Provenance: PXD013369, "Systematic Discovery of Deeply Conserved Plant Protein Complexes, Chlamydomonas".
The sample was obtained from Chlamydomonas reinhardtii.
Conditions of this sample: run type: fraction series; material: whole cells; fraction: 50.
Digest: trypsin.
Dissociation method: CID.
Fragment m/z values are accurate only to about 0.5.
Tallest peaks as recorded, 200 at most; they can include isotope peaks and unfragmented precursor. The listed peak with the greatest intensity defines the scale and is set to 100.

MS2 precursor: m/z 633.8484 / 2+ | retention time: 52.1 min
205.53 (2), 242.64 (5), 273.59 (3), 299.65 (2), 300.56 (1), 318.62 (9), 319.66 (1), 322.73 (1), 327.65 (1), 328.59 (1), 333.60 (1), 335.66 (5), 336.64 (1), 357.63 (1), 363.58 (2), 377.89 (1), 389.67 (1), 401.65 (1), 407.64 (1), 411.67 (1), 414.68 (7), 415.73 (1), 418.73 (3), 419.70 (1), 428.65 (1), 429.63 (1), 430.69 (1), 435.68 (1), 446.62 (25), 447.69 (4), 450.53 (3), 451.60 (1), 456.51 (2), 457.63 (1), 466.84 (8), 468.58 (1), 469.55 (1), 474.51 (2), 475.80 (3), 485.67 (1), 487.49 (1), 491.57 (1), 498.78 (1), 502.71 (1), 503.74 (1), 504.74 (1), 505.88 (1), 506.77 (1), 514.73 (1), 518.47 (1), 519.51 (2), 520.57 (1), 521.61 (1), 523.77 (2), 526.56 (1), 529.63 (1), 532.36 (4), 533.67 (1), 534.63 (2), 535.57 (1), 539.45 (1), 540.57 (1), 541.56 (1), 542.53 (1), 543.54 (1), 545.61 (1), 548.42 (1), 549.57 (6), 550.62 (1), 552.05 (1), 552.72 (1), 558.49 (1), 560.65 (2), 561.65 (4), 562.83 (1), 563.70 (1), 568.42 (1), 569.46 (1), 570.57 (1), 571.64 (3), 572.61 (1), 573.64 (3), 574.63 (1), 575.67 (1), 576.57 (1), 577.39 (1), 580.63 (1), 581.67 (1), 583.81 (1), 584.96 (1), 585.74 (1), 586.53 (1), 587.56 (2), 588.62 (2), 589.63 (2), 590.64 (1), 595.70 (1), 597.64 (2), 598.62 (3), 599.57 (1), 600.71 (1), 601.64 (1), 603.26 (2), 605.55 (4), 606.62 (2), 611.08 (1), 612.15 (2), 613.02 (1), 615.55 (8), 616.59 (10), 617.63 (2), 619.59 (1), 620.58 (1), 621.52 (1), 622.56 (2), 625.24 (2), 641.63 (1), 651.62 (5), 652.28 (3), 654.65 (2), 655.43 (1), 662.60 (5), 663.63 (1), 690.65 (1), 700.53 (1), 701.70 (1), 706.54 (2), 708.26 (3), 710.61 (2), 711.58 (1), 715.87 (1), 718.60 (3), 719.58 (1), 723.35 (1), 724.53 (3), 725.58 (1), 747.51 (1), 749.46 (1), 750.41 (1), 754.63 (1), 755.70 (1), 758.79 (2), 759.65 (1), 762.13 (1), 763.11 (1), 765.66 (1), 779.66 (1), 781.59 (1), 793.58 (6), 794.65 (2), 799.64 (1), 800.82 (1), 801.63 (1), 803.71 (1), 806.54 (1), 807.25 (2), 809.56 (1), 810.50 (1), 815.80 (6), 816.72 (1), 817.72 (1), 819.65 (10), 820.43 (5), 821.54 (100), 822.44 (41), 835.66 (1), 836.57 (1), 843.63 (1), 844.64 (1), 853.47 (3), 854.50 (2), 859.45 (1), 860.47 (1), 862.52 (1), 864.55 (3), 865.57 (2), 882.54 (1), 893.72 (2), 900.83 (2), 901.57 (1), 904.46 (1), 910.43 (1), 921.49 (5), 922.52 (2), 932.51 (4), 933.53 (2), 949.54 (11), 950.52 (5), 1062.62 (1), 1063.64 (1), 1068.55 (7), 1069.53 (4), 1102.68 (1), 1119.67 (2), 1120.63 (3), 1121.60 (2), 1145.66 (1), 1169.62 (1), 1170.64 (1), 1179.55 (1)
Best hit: FGLQPYFGPLK
Estimated confidence: confident
Next best: -
Chemical formula: C64H91N13O14
Error: +1.1 ppm
Explained intensity: 40%
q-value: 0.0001
Taxon: Chlamydomonas reinhardtii
Neutral mass: 1265.682 Da
Peaks accounted for: [(205.53, "b2"), (318.62, "b3"), (414.68, "y4"), (415.73, "y4 isotope"), (446.62, "b4"), (447.69, "b4 isotope"), (561.65, "y5"), (562.83, "y5 isotope"), (625.24, "p-H2O++"), (821.54, "y7"), (822.44, "y7 isotope"), (893.72, "b8-NH3"), (949.54, "y8"), (950.52, "y8 isotope")]